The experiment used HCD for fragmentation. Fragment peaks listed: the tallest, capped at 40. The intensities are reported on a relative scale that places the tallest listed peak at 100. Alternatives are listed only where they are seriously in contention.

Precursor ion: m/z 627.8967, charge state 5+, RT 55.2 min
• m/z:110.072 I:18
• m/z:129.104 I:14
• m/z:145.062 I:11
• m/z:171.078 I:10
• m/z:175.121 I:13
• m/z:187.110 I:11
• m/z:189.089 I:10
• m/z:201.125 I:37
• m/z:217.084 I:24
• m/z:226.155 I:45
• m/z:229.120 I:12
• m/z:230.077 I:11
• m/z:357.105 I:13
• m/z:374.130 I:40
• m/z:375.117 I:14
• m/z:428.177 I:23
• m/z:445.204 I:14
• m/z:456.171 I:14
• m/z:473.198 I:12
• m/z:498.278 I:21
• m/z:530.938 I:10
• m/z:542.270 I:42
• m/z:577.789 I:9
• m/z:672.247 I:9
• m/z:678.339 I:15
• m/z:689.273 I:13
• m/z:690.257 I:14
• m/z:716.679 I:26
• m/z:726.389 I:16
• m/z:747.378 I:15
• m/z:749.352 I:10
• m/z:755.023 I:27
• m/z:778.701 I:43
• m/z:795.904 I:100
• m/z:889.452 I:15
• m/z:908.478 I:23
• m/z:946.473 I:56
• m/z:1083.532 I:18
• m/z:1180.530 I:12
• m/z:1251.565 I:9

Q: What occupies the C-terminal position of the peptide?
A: It is arginine (R).

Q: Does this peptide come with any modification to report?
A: Yes, as follows: carbamidomethylation on C13.

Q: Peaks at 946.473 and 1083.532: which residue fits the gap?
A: Observed difference: 137.059. Matching residue: histidine (H). Residue mass: 137.059.

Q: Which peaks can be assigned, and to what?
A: y1 (175.12), y4 (498.28), y6 (726.39), y7 (889.45), y8 (946.47), y9 (1083.53), y9++ (542.27), y10++ (577.79), y13++ (747.38), y14++ (795.90), y14+++ (530.94), y16++ (908.48), y18+++ (678.34), y19+++ (716.68), y20+++ (755.02), y21+++ (778.70), b2 (145.06), b4 (374.13), b5 (473.20), b7 (689.27), b4-NH3 (357.11), b5-NH3 (456.17), b7-NH3 (672.25), a5 (445.20), internal SV (187.11), internal TD-CO (189.09), internal VT (201.13), internal TD (217.08), internal PK (226.16), internal DI (229.12), internal ND (230.08), imm. H (110.07)

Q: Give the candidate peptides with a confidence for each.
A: SGNDVTDIADDGC(cam)PKPPEIAHGYVEHSVR 99%

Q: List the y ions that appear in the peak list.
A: y1, y4, y6, y7, y8, y9, y10, y13, y14, y16, y18, y19, y20 and y21.